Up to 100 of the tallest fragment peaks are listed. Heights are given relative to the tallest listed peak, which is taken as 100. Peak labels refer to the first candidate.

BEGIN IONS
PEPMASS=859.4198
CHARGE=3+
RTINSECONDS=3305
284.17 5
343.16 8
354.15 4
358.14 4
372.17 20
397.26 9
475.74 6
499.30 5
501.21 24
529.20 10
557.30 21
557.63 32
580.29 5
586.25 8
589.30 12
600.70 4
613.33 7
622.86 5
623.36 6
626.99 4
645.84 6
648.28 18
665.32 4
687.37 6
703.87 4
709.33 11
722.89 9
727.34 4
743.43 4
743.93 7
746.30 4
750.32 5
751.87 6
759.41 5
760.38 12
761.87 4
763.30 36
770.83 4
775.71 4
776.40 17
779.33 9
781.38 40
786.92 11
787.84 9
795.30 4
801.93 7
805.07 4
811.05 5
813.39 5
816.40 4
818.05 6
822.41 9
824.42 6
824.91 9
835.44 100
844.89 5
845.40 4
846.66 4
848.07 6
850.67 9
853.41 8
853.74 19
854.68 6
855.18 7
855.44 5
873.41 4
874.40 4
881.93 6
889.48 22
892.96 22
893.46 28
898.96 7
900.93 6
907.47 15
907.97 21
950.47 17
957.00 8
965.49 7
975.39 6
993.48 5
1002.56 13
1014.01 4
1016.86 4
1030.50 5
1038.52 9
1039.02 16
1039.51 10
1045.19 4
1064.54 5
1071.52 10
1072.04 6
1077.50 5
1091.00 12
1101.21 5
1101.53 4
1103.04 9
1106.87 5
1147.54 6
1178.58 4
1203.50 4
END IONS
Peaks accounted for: y2 284.17; y3 397.26; y5 613.33; y6 776.40; y7 889.48; y8 1002.56; y10(2+) 622.86; y11(2+) 687.37; y15(2+) 907.47; y17(2+) 1038.52; y18(2+) 1103.04; y19(3+) 781.38; b3 372.17; b4 501.21; b5 648.28; b6 763.30; b8 975.39; b10 1203.50; b13(2+) 787.84; b15(2+) 900.93; y15-NH3(2+) 898.96; b3-H2O 354.15; b13-NH3(2+) 779.33; p-H2O(3+) 853.41; p-NH3(3+) 853.74; int(HEFD) 529.20; y10(2+) M+1 623.36; y15(2+) M+1 907.97; y17(2+) M+1 1039.02
Possible sequences:
* YAHEFDPDLDENKLIYTDIHK (confidence 99%)
Modified residues: none; Calculated mass: 2575.2231 Da; Precursor mass error: +5.6 ppm; Explained intensity: 39%; Bonds covered: 14 of 20; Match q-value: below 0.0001; Protein: ADP-ribosylation factor-like protein 2-binding protein (EDS130_LOCUS23758, A0A816H093)

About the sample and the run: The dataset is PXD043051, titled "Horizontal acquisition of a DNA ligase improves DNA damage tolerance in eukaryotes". Organism(s): Adineta vaga. Sample details: material: whole animal soluble protein extract. The digestion used trypsin. MS used: timsTOF Pro.